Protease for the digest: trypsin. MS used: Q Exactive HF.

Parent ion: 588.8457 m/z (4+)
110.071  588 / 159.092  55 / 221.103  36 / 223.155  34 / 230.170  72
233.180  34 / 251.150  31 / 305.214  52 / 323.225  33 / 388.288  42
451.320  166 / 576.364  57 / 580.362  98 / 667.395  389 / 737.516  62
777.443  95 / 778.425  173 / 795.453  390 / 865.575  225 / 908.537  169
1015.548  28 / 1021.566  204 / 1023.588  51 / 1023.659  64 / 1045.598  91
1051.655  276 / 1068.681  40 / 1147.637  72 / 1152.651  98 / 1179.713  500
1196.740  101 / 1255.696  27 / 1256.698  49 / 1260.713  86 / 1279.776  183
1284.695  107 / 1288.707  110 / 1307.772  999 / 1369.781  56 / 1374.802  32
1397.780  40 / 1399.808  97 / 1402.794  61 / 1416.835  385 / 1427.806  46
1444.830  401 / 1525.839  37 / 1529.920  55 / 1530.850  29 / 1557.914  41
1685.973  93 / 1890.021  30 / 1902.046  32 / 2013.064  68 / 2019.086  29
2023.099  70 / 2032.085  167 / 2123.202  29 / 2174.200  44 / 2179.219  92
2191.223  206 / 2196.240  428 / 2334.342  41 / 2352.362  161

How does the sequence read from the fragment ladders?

From precursor m/z 588.8457 and charge 4+, the neutral mass comes to 2351.354 Da.

y ions, from the C-terminus, starting at water plus a proton (19.018):
y1 451.320: +432.302 = K(+304.21)
y2 580.362: +129.042 = E
y3 667.395: +87.033 = S
y4 795.453: +128.058 = Q
y5 908.537: +113.084 = L/I
y6 1045.598: +137.061 = H
Last y -> MH+ (whole peptide): 1306.76 = a gap (residues unknown)

From the N-terminus, the b series, with one proton (1.007) as its origin:
b1 737.516: +736.509 = K(+304.21) with the terminal +304.21
b2 865.575: +128.059 = Q
b3 1051.655: +186.080 = W
b4 1179.713: +128.058 = Q
b5 1307.772: +128.059 = Q
b6 1444.830: +137.058 = H
b7 1557.914: +113.084 = L/I
b8 1685.973: +128.059 = Q
b10 1902.046: +216.073 = tentatively D + T, or E + S, order unknown
Subtract the last b ion from the whole peptide (MH+, less water): 432.30 = K(+304.21)

The match is the peptide (tmtpro)-K(tmtpro)QWQQHIQSEK(tmtpro). Its calculated mass is 2351.353 Da. Caveat: nothing in these steps tells L from I.

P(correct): 0.99
Fragment matches: [(110.071, "imm H"), (159.092, "imm W"), (223.155, "internal HI-CO"), (251.150, "internal HI"), (305.214, "whole tag"), (451.320, "y1"), (580.362, "y2"), (667.395, "y3"), (737.516, "b1"), (777.443, "y4-H2O"), (778.425, "y4-NH3"), (795.453, "y4"), (865.575, "b2"), (908.537, "y5"), (1023.659, "a3"), (1045.598, "y6"), (1051.655, "b3"), (1179.713, "b4"), (1279.776, "a5"), (1284.695, "y8-NH3"), (1307.772, "b5"), (1416.835, "a6"), (1427.806, "b6-NH3"), (1444.830, "b6"), (1529.920, "a7"), (1557.914, "b7"), (1685.973, "b8"), (1902.046, "b10"), (2352.362, "p")]